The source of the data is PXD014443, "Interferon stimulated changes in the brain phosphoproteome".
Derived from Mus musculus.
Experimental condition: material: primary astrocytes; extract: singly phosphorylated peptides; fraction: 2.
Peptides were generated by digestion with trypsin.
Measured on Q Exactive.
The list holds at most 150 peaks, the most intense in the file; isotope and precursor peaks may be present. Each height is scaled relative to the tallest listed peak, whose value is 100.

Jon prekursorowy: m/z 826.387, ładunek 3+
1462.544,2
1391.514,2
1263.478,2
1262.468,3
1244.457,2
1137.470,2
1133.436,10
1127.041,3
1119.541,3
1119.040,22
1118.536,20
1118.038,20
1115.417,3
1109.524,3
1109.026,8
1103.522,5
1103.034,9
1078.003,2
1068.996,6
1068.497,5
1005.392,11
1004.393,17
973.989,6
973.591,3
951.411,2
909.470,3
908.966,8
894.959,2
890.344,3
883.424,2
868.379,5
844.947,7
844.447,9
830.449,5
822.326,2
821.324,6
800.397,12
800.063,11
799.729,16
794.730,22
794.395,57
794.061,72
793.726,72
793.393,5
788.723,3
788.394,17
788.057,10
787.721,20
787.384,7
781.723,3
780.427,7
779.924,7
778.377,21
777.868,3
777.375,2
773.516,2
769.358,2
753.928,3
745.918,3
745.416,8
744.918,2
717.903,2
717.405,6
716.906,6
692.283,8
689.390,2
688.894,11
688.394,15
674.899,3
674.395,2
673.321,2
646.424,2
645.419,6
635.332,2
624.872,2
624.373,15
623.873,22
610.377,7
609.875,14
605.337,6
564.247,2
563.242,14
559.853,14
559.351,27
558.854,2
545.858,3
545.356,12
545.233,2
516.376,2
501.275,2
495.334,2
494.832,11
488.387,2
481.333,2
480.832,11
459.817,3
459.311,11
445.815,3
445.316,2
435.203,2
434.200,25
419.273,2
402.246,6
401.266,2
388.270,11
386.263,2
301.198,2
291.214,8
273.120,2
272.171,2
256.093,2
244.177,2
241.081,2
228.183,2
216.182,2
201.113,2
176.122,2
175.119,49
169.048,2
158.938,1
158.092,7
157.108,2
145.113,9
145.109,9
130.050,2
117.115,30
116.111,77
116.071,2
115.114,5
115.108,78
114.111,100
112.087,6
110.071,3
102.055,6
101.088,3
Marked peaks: 175.119 = y1; 434.200 = y4; 563.242 = y5; 692.283 = y6; 821.324 = y7; 244.177 = b1; 516.376 = b2; 645.419 = b3; 459.311 = b4^2+; 494.832 = b5^2+; 559.351 = b6^2+; 623.873 = b7^2+; 688.394 = b8^2+; 716.906 = b9^2+; 745.416 = b10^2+; 157.108 = y1-H2O; 158.092 = y1-NH3; 273.120 = y2-NH3; 545.233 = y5-H2O; 890.344 = y8-H3PO4; 1004.393 = y10-H3PO4; 1133.436 = y11-H3PO4; 1262.468 = y12-H3PO4; 1391.514 = y13-H3PO4; 1068.497 = y17-H3PO4^2+; 779.924 = b11-H3PO4^2+; 844.447 = b12-H3PO4^2+; 908.966 = b13-H3PO4^2+; 1103.034 = b17-H3PO4^2+; 216.182 = a1; 793.726 = parent-H3PO4^3+; 402.246 = internal K[iTRAQ4plex]E; 102.055 = imm(E); 112.087 = imm(R-NH3); 145.109 = intact tag; 114.111 = tag reporter; 115.108 = tag reporter; 115.114 = tag reporter; 116.111 = tag reporter; 117.115 = tag reporter; 176.122 = y1 M+1; 435.203 = y4 M+1; 459.817 = b4^2+ M+1; 495.334 = b5^2+ M+1; 559.853 = b6^2+ M+1; 564.247 = y5 M+1; 624.373 = b7^2+ M+1; 624.872 = b7^2+ M+2; 646.424 = b3 M+1; 688.894 = b8^2+ M+1; 689.390 = b8^2+ M+2; 717.405 = b9^2+ M+1; 717.903 = b9^2+ M+2; 745.918 = b10^2+ M+1; 780.427 = b11-H3PO4^2+ M+1; 794.061 = parent-H3PO4^3+ M+1; 794.395 = parent-H3PO4^3+ M+2; 794.730 = parent-H3PO4^3+ M+3; 822.326 = y7 M+1; 844.947 = b12-H3PO4^2+ M+1; 909.470 = b13-H3PO4^2+ M+1; 1005.392 = y10-H3PO4 M+1; 1068.996 = y17-H3PO4^2+ M+1; 1263.478 = y12-H3PO4 M+1
Peptide call: [iTRAQ4plex]-VK[iTRAQ4plex]EK[iTRAQ4plex]AEEEGGS[Phospho]EEEGSDR - 0.99
Modified residues: an iTRAQ 4-plex tag on the N-terminus, an iTRAQ 4-plex tag on K2, an iTRAQ 4-plex tag on K4 and phosphorylation on S11 | Calculated monoisotopic mass: 2476.1332 Da | Intensity explained: 71% | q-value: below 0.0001 | Observed mass: 2476.139 Da | Order taken from the database: G15-D17